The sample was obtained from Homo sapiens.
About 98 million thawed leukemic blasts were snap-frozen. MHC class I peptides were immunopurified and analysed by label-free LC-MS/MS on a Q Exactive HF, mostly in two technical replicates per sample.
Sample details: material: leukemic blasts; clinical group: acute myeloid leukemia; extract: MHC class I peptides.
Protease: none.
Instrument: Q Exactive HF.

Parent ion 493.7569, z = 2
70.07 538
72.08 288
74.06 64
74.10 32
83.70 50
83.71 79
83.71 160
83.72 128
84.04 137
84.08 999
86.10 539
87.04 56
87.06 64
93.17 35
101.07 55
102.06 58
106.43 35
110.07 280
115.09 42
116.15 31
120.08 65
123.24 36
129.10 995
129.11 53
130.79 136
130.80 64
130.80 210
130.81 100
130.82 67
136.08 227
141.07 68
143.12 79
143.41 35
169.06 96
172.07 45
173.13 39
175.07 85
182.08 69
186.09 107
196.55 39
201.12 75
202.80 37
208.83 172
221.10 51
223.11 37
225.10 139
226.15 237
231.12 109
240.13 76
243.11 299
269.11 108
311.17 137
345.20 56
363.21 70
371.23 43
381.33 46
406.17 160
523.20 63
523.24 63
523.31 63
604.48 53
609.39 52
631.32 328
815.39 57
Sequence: ANGLPKHSY [98%]
PTMs: none | Molecular formula: C44H67N13O13 | Calculated monoisotopic mass: 985.4981 Da | Precursor mass error: +1.1 ppm | Bond coverage: 6 of 8 | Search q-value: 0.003 | Protein: Sarcoplasmic/endoplasmic reticulum calcium ATPase regulator ARLN (ARLN, Q8WVX3) | Protein's organism: Homo sapiens | Measured neutral mass: 985.499 Da
Marked peaks:
70.07 immonium P
84.08 immonium K-NH3
86.10 immonium L/I
87.06 immonium N
110.07 immonium H
136.08 immonium Y
169.06 b2-NH3
182.08 y1
186.09 b2
225.10 b3-H2O
243.11 b3
269.11 y2
363.21 internal PKH
406.17 y3
631.32 y5